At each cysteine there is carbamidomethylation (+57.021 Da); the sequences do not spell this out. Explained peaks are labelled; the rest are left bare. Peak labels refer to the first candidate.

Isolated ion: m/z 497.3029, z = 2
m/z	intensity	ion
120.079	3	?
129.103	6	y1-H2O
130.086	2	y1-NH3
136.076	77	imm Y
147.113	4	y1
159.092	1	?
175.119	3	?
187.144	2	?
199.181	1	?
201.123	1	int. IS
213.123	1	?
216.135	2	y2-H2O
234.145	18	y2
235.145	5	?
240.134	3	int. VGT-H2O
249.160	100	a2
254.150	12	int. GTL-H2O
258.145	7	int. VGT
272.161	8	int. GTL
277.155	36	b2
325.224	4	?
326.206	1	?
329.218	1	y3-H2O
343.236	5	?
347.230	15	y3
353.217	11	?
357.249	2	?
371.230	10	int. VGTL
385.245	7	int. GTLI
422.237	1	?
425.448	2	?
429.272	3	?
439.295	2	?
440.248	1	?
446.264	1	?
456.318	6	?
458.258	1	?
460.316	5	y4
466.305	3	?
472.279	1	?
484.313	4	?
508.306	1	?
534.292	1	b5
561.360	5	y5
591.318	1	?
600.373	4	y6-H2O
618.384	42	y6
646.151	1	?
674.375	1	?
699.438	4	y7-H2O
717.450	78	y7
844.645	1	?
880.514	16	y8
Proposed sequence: LYVGTLISK (99%)
Mods: none; Chemical formula: C47H80N10O13; Calculated monoisotopic mass: 992.5906 Da; Explained intensity: 87%; Precursor neutral mass: 992.591 Da; Cleavage: one end was not made by the enzyme

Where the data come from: The study covers Homo sapiens and Mus musculus. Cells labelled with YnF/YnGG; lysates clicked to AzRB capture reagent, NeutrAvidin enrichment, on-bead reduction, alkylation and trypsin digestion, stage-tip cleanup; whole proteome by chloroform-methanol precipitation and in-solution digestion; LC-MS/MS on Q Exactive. Proteolytic enzyme: trypsin. Acquired on Q Exactive.